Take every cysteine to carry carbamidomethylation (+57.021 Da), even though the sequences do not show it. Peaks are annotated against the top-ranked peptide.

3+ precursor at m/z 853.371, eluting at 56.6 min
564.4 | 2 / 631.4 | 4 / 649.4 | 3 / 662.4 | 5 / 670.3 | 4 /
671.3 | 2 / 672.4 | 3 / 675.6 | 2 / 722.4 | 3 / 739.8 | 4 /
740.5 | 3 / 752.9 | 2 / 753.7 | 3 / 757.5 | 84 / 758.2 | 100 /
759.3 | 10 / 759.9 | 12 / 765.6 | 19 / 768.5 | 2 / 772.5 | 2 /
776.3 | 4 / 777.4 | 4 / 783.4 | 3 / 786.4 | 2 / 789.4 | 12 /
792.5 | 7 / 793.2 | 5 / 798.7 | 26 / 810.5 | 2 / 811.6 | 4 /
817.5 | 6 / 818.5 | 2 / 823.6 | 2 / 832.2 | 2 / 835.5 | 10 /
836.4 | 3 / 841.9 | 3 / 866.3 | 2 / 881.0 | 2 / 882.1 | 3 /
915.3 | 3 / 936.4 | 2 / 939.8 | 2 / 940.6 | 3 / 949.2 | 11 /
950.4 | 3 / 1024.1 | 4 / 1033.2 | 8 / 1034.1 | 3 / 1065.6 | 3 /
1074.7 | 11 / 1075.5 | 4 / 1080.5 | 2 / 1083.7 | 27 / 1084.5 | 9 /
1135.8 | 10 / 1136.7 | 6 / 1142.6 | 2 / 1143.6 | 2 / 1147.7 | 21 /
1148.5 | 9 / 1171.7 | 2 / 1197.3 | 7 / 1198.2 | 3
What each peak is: 662.4 is y6, 936.4 is y8, 1080.5 is y10, 866.3 is b8, 949.2 is b18++, 1083.7 is b21++, 1147.7 is b22++, 765.6 is b22+++, 789.4 is y15-H2O++, 1074.7 is b21-H2O++, 798.7 is y15++ or b23+++
ID: GCCSDGKTPSLDAEGSNCPATKVF
ID confidence: high
Alternative assignments: -
Modified residues: only the fixed ones; Formula: C103H164N30O40S3; Backbone bonds with an ion: 6 of 23; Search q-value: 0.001; Protein's organism: Homo sapiens; Precursor neutral mass: 2557.091 Da

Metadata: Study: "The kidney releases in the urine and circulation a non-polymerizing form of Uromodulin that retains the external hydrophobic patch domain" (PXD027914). Organism: Homo sapiens. The study asks whether a non-polymerizing form of uromodulin that keeps the external hydrophobic patch (THP+EHP) exists in urine and serum. Uromodulin was immunoprecipitated from human urine (after removing polymerizing THP) or from serum and digested with trypsin or chymotrypsin to map its C terminus by LC-MS/MS with different fragmentation modes. Experimental condition: method: Orbitrap Fusion Lumos, chymotrypsin digest, CID. Enzyme used for proteolysis: chymotrypsin. The fragments were produced by CID. Fragment tolerance: 0.5 m/z.